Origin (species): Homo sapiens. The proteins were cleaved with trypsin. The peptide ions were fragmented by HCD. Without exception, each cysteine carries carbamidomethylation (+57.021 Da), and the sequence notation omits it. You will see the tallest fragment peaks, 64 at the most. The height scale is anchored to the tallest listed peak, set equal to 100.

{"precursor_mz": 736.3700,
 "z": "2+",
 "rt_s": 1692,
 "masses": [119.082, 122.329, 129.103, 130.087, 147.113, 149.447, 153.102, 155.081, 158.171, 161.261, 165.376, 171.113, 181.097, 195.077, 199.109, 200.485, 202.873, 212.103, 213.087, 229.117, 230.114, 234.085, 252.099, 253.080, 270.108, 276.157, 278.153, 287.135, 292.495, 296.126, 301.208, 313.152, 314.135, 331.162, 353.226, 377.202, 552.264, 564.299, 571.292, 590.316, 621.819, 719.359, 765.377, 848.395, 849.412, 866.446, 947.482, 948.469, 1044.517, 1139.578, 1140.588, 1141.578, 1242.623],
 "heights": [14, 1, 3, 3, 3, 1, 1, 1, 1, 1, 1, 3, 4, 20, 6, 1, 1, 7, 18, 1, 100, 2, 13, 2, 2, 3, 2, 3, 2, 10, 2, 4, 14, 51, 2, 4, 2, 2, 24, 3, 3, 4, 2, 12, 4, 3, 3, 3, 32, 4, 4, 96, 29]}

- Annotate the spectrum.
  147.113	y1
276.157	y2
377.202	y3
590.316	y5
719.359	y6
848.395	y7
947.482	y8
1044.517	y9
1141.578	y10
571.292	y10^2+
1242.623	y11
621.819	y11^2+
230.114	b2
331.162	b3
129.103	y1-H2O
130.087	y1-NH3
212.103	b2-H2O
213.087	b2-NH3
313.152	b3-H2O
314.135	b3-NH3
171.113	int. TP-CO
181.097	int. TP-H2O
199.109	int. TP
229.117	int. VE
552.264	int. PPVEE

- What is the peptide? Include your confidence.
  TQTPPVEENVTQ[+0.9840]K (98%)

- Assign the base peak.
  m/z 230.114 is identified as b2, representing the first 2 residues (TQ), charge 1+.